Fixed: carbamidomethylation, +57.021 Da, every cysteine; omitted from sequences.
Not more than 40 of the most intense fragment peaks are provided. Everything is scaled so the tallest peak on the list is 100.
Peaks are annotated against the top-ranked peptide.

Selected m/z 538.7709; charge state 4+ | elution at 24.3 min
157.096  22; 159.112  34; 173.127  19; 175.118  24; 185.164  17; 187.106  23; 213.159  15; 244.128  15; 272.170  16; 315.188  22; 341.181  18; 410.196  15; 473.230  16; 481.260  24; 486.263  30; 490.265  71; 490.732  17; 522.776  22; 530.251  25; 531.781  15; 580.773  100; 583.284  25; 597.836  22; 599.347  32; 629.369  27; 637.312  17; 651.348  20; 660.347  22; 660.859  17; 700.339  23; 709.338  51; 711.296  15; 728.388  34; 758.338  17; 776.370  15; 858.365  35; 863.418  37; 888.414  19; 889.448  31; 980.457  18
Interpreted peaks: 583.284 is y11²⁺, 486.263 is b4, 599.347 is b5, 728.388 is b6, 888.414 is b7, 660.347 is y6-H2O
Leading candidate: RVTELECVSSQANAVHSHK
Conf.: 90%
Not ruled out: none
Mods: only the fixed ones
Molecular formula: C88H146N30O31S
Theoretical neutral mass: 2151.0491 Da
Precursor error: +2.5 ppm
Explained intensity: 16%
Backbone bonds with an ion: 5 of 18
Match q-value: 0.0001
Organism: Mus musculus
Observed mass: 2151.054 Da
Order not shown by the fragments: R1-E4, S9-K19

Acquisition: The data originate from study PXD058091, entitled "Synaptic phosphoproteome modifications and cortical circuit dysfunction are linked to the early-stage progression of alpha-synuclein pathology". Sample source (organism): Mus musculus. Sample details: strain: C57; material: sensorimotor cortex homogenate; treatment: alpha-synuclein preformed fibrils; time: 3 months post-injection; extract: phosphopeptide enrichment (PolyMAC). Enzyme: trypsin. These are HCD spectra acquired on Orbitrap Fusion Lumos.